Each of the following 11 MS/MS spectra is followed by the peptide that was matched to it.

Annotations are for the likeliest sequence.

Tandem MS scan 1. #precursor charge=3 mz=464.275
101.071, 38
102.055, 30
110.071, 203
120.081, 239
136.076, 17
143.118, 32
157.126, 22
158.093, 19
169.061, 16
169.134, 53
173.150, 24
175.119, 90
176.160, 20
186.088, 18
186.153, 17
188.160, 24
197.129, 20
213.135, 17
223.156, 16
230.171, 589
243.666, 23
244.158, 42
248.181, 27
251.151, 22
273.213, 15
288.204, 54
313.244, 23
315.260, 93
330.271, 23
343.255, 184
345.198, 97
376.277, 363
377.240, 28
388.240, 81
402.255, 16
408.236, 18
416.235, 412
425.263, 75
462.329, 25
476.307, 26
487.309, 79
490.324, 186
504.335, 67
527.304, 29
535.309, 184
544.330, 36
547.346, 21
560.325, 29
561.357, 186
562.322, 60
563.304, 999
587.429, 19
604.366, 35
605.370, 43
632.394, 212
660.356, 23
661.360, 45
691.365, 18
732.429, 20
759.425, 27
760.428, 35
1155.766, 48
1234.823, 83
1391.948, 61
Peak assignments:
mz,ion
376.277,y1
504.335,y2
561.357,y3
632.394,y4
345.198,b1
416.235,b2
563.304,b3
660.356,b4
759.425,b5
487.309,y2-17
244.158,y2-17^2
544.330,y3-17
388.240,a2
535.309,a3
158.093,int(GQ-28)
169.134,int(PV-28)
186.088,int(GQ)
197.129,int(PV)
101.071,imm(Q)
120.081,imm(F)
230.171,intact tag
Possible peptides: {"(+229.16)-DAFPVAGQK(+229.16)": "firm"}
Molecular formula: C58[13C]8H105N13[15N]2O17
Precursor neutral mass: 1389.803 Da
Order not shown by the fragments: none

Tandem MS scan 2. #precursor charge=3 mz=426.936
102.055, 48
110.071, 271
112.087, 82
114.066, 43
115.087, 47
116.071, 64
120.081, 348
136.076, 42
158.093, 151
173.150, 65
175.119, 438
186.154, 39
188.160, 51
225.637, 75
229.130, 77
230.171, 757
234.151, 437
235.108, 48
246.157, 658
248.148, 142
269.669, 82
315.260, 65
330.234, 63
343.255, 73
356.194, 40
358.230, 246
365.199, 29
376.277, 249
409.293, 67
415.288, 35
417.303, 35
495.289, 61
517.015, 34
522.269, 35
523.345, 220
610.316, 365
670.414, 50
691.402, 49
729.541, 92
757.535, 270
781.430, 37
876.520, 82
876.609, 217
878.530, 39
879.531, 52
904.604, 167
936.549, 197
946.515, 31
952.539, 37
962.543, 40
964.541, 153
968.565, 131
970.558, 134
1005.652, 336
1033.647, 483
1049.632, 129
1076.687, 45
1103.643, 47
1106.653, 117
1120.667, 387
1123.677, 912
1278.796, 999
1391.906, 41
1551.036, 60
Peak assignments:
mz,ion
175.119,y1
246.157,y2
522.269,y4
879.531,y5
936.549,y6
343.255,b1
757.535,b3
904.604,b4
1033.647,b5
158.093,y1-17
229.130,y2-17
315.260,a1
729.541,a3
876.609,a4
1005.652,a5
1278.796,p
691.402,int(GK(+229.16)FE)
102.055,imm(E)
112.087,imm(R-17)
120.081,imm(F)
230.171,intact tag
Possible peptides: {"(+229.16)-IGK(+229.16)FEAR": "firm"}
Molecular formula: C53[13C]8H101N13[15N]2O14
Precursor neutral mass: 1277.786 Da
Order not shown by the fragments: none

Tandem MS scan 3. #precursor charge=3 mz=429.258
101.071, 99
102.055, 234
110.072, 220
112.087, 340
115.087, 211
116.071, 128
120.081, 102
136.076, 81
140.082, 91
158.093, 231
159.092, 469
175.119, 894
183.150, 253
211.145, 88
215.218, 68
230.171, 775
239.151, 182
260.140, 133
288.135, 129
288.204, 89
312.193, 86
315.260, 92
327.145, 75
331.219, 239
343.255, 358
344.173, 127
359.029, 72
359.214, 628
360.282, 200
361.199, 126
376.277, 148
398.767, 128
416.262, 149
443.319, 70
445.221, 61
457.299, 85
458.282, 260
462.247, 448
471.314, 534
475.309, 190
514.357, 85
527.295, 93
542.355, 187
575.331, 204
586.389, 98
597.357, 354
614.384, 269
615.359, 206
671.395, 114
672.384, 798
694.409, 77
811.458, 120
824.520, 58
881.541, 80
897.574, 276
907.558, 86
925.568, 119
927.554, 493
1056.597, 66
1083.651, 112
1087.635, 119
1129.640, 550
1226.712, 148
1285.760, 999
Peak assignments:
mz,ion
175.119,y1
361.199,y2
462.247,y3
575.331,y4
672.384,y5
927.554,y7
359.214,b1
458.282,b2
614.384,b3
824.520,b5
925.568,b6
158.093,y1-17
344.173,y2-17
445.221,y3-17
811.458,y6-17
597.357,b3-17
694.409,b4-17
907.558,b6-18
331.219,a1
586.389,a3
897.574,a6
1285.760,p
183.150,int(PI-28)
211.145,int(PI)
260.140,int(TW-28)
288.135,int(TW)
312.193,int(PIT)
102.055,imm(E)
112.087,imm(R-17)
159.092,imm(W)
230.171,intact tag
Possible peptides: {"(+229.16)-EVRPITWR": "firm"}
Molecular formula: C56[13C]4H97N16[15N]O14
Precursor neutral mass: 1284.752 Da
Order not shown by the fragments: none

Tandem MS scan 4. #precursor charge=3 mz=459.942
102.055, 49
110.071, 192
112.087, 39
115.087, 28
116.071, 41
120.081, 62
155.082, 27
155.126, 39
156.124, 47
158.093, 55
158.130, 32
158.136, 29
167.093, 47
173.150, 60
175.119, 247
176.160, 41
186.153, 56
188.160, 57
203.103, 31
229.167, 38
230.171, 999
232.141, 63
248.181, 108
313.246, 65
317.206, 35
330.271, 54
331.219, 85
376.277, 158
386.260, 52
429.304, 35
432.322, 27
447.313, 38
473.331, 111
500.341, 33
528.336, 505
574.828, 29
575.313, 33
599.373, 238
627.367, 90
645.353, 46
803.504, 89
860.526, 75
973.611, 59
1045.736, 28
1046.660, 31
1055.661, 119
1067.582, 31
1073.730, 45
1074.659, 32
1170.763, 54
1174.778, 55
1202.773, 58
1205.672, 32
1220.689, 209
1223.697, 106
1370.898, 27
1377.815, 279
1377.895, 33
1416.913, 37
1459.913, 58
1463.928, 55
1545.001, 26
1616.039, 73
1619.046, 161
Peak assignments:
mz,ion
175.119,y1
575.313,y5
317.206,b1
803.504,b3
860.526,b4
973.611,b5
1074.659,b6
158.093,y1-17
1046.660,a6
1377.815,p
102.055,imm(E)
112.087,imm(R-17)
230.171,intact tag
Possible peptides: {"(+229.16)-SK(+229.16)EGLTER": "good"}
Molecular formula: C53[13C]8H106N14[15N]2O19
Precursor neutral mass: 1376.804 Da
Order not shown by the fragments: K2-E3

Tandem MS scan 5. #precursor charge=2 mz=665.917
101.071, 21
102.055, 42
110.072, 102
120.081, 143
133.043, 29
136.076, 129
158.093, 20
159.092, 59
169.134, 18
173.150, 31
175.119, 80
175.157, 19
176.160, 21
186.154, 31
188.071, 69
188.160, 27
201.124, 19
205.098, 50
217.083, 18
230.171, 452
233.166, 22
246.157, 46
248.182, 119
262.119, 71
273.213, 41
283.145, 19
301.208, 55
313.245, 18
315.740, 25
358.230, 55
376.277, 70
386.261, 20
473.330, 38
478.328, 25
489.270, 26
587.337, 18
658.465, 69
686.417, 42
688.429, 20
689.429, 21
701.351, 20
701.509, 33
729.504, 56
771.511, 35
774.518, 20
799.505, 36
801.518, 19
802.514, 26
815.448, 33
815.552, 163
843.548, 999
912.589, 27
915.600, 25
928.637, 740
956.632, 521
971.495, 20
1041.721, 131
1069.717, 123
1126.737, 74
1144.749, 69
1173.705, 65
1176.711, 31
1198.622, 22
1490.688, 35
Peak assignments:
mz,ion
205.098,y1
262.119,y2
301.208,b1
658.465,b2
729.504,b3
843.548,b4
956.632,b5
1069.717,b6
1126.737,b7
273.213,a1
701.509,a3
815.552,a4
928.637,a5
1041.721,a6
159.092,imm(W)
230.171,intact tag
Possible peptides: {"(+229.16)-AK(+229.16)ANLIGW": "firm"}
Molecular formula: C57[13C]8H105N13[15N]2O14
Precursor neutral mass: 1329.819 Da
Order not shown by the fragments: none

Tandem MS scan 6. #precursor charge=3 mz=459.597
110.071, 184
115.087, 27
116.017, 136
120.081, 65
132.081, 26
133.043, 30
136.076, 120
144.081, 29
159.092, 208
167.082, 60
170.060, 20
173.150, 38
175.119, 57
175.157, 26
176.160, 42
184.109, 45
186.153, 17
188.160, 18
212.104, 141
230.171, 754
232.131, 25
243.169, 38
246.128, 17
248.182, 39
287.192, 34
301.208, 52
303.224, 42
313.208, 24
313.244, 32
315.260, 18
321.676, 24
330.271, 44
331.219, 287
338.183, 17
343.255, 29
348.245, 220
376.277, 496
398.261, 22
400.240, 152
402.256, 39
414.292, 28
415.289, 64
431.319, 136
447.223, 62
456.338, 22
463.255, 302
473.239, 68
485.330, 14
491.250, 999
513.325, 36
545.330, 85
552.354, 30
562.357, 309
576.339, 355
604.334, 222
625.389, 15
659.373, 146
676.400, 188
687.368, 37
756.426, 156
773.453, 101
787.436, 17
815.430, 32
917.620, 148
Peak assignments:
mz,ion
376.277,y1
562.357,y2
676.400,y3
773.453,y4
331.219,b1
491.250,b2
604.334,b3
815.430,b5
545.330,y2-17
659.373,y3-17
756.426,y4-17
473.239,b2-18
303.224,a1
463.255,a2
576.339,a3
787.436,a5
184.109,int(PN-28)
212.104,int(PN)
133.043,imm(C(cam))
159.092,imm(W)
230.171,intact tag
Possible peptides: {"(+229.16)-TC(+57.02)IPNWK(+229.16)": "firm"}
Molecular formula: C57[13C]8H103N13[15N]2O15S
Precursor neutral mass: 1375.769 Da
Order not shown by the fragments: none

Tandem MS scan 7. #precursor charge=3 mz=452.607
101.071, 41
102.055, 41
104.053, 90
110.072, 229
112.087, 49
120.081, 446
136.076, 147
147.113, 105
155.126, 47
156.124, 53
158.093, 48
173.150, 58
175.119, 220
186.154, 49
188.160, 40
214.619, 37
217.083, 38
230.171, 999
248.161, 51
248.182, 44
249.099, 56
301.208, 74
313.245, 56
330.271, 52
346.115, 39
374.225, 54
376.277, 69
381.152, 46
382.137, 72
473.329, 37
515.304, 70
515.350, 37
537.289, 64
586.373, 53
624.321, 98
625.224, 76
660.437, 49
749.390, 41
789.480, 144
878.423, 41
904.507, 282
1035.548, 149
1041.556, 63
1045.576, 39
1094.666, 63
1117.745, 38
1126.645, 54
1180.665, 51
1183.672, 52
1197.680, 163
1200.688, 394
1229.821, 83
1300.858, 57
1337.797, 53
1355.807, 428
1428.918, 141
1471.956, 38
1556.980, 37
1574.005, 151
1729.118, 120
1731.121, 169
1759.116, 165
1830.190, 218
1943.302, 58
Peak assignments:
mz,ion
175.119,y1
374.225,b2
537.289,b3
624.321,b4
1094.666,b6
158.093,y1-17
1355.807,p
112.087,imm(R-17)
136.076,imm(Y)
230.171,intact tag
Possible peptides: {"(+229.16)-GSYSIK(+229.16)SR": "good"}
Molecular formula: C54[13C]8H104N14[15N]2O17
Precursor neutral mass: 1354.799 Da
Order not shown by the fragments: G1-S2, I5-K6

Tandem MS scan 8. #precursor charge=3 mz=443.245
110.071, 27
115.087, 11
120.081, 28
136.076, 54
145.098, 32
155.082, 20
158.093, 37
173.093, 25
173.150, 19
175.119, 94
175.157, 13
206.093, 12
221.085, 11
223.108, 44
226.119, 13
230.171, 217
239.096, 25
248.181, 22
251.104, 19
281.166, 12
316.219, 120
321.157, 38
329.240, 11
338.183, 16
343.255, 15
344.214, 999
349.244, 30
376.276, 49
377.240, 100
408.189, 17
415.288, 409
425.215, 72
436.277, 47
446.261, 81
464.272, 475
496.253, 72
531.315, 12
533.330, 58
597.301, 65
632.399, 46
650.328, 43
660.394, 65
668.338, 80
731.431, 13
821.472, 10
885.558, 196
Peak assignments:
mz,ion
175.119,y1
338.183,y2
425.215,y3
496.253,y4
597.301,y5
668.338,y6
377.240,b1
464.272,b2
660.394,b4
731.431,b5
158.093,y1-17
321.157,y2-17
408.189,y3-17
650.328,y6-18
446.261,b2-18
349.244,a1
436.277,a2
533.330,a3
632.399,a4
120.081,imm(F)
136.076,imm(Y)
230.171,intact tag
Possible peptides: {"(+229.16)-FSPVATASYR": "firm"}
Molecular formula: C58[13C]4H95N14[15N]O17
Precursor neutral mass: 1326.713 Da
Order not shown by the fragments: P3-V4

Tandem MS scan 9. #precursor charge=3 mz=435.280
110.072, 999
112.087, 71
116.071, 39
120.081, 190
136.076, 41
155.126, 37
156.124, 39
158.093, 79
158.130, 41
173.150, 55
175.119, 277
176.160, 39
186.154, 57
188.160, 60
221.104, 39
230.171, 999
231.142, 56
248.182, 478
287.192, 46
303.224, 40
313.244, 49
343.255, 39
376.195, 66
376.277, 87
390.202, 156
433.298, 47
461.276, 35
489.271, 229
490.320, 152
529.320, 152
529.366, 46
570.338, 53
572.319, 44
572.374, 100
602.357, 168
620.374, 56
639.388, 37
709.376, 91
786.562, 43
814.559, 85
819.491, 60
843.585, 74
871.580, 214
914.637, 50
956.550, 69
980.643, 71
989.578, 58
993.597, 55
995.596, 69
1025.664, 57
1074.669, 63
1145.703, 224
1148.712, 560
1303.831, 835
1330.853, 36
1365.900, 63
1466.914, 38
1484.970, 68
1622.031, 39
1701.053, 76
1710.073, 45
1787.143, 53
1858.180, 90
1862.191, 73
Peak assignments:
mz,ion
175.119,y1
914.637,y6
390.202,b1
489.271,b2
602.357,b3
158.093,y1-17
572.374,y3-17
461.276,a2
1303.831,p
112.087,imm(R-17)
230.171,intact tag
Possible peptides: {"(+229.16)-C(+57.02)VLLGK(+229.16)R": "good"}
Molecular formula: C52[13C]8H108N14[15N]2O13S
Precursor neutral mass: 1302.818 Da
Order not shown by the fragments: L4-K6

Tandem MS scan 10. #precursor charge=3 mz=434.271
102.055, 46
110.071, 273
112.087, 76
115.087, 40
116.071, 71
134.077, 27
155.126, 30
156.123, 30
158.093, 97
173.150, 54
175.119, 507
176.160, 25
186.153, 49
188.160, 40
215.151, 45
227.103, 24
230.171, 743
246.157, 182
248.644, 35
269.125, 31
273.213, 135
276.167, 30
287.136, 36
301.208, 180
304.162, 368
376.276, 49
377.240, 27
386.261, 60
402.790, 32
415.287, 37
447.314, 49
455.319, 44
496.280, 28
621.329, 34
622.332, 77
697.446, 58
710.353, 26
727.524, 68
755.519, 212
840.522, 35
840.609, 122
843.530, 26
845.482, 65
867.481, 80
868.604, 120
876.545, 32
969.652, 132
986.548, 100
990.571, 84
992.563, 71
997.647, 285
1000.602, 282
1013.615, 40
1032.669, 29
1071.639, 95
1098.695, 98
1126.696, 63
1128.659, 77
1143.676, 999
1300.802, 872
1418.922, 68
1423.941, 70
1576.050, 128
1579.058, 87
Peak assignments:
mz,ion
175.119,y1
304.162,y2
1000.602,y6
301.208,b1
755.519,b3
868.604,b4
997.647,b5
1126.696,b6
158.093,y1-17
287.136,y2-17
273.213,a1
727.524,a3
840.609,a4
969.652,a5
1098.695,a6
1300.802,p
697.446,int(PK(+229.16)LE)
102.055,imm(E)
112.087,imm(R-17)
230.171,intact tag
Possible peptides: {"(+229.16)-APK(+229.16)LEER": "firm"}
Molecular formula: C52[13C]8H103N13[15N]2O16
Precursor neutral mass: 1299.791 Da
Order not shown by the fragments: P2-K3

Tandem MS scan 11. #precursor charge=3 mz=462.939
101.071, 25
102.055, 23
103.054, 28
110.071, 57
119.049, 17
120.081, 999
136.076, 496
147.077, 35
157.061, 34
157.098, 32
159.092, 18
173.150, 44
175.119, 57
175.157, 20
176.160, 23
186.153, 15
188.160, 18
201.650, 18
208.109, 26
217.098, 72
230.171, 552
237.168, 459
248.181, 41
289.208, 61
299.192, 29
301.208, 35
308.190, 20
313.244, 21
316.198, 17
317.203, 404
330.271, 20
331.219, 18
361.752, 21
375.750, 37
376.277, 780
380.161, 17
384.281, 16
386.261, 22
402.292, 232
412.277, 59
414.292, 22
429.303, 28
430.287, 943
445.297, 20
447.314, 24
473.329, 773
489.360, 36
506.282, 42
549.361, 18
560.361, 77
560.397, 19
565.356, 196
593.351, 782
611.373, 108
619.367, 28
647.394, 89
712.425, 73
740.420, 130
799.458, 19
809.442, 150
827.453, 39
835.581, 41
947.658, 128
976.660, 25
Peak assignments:
mz,ion
376.277,y1
473.329,y2
237.168,y2^2
560.361,y3
647.394,y4
317.203,b1
430.287,b2
593.351,b3
740.420,b4
827.453,b5
412.277,b2-18
809.442,b5-18
289.208,a1
402.292,a2
565.356,a3
712.425,a4
799.458,a5
120.081,imm(F)
136.076,imm(Y)
230.171,intact tag
Possible peptides: {"(+229.16)-SIYFSSPK(+229.16)": "firm"}
Molecular formula: C60[13C]8H105N11[15N]2O17
Precursor neutral mass: 1385.795 Da
Order not shown by the fragments: none

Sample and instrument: Organism of origin: Homo sapiens. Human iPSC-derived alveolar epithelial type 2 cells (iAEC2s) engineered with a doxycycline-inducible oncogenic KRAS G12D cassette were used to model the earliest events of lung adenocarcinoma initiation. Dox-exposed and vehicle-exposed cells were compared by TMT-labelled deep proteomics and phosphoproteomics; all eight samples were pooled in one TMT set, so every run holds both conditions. The peptides result from digestion with trypsin. Acquired on Q Exactive HF-X. Fragment peaks have been charge-reduced to 1+ wherever their charge could be determined.